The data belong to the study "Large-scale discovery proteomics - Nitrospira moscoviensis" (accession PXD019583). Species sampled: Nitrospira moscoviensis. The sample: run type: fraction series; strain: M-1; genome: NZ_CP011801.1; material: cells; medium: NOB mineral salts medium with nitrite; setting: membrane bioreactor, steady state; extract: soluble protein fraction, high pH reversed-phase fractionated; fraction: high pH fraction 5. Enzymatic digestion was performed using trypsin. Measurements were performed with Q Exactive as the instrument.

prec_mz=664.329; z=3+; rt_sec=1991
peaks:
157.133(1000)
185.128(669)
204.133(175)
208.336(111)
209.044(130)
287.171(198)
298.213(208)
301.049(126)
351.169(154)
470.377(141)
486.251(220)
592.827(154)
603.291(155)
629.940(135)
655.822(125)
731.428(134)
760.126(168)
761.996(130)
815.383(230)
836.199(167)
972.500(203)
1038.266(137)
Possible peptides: {"ALLANNKDHLSHYYM[Oxidation]GK": "strong"}
Modified residues: oxidation on M15; Share of listed intensity explained: 49%; Protein match: Peptidase M48 domain-containing protein (NITMOv2_1069, A0A0K2G986); Residues: 326-342; Taxon: Nitrospira moscoviensis; Precursor neutral mass: 1989.965 Da
Marked peaks: 157.133 a2 | 185.128 b2 | 204.133 y2 | 287.171 y3-CH4SO | 298.213 b3 | 351.169 y3